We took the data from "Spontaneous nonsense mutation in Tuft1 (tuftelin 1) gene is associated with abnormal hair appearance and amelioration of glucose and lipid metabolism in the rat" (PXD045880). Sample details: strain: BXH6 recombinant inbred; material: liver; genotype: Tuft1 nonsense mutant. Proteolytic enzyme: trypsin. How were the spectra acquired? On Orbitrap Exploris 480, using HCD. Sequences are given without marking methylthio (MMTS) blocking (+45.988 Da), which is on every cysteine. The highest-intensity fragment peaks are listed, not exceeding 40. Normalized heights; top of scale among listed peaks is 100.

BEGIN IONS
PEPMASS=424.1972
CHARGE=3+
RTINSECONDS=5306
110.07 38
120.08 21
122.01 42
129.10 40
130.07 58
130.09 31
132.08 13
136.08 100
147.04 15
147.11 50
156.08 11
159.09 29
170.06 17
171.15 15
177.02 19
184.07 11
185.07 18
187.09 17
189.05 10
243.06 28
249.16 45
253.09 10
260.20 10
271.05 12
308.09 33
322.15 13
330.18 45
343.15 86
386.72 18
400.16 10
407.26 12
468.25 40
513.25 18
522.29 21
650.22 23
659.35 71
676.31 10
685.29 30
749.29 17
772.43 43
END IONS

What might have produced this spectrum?
CWYIHDFLK [0.99]

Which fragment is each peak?
110.07: immonium H | 120.08: immonium F | 122.01: a_1 | 129.10: y_1-H2O | 130.09: y_1-NH3 | 136.08: immonium Y | 147.11: y_1 | 159.09: immonium W | 253.09: internal HD | 260.20: y_2 | 308.09: a_2 | 330.18: y_5^2 | 386.72: y_6^2 | 400.16: internal HDF | 407.26: y_3 | 468.25: y_7^2 | 513.25: internal IHDF | 522.29: y_4 | 659.35: y_5 | 749.29: b_5 | 772.43: y_6